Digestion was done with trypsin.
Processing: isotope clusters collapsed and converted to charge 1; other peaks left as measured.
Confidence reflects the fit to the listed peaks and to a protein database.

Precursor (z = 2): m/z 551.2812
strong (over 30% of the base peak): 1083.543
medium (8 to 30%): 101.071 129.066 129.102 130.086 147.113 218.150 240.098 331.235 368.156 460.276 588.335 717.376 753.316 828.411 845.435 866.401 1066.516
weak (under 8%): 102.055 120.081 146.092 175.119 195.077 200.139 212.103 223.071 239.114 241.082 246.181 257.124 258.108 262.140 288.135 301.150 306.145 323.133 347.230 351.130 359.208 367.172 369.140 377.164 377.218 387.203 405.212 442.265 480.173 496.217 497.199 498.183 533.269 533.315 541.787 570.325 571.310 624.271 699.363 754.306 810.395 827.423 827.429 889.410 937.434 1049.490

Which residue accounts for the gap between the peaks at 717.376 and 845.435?
The observed gap, 128.059, agrees with the residue mass of glutamine (Q), 128.059.

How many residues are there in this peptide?
Length: 9 residues.

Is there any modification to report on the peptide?
Nope.

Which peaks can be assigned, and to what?
a1 101.071, immonium E 102.055, y1-H2O 129.102, y1-NH3 130.086, y1 147.113, y2-H2O 200.139, y2 218.150, b2-H2O 239.114, b2-NH3 240.098, b2 257.124, internal QE 258.108, y3 331.235, b3-H2O 367.172, b3-NH3 368.156, y4-H2O 442.265, y4 460.276, b4-H2O 496.217, b4-NH3 497.199, y5-H2O 570.325, y5-NH3 571.310, y5 588.335, b5-H2O 624.271, y6-H2O 699.363, y6 717.376, b6-H2O 753.316, b6-NH3 754.306, y7-H2O 827.429, y7-NH3 828.411, y7 845.435, b7-H2O 866.401, b8-H2O 937.434

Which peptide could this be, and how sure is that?
QQQEQELAK (0.99)

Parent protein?
Probable 26S proteasome non-ATPase regulatory subunit 3 (21D7, P93768, Nicotiana tabacum), residues 470 to 478 (shared; other genes: 5).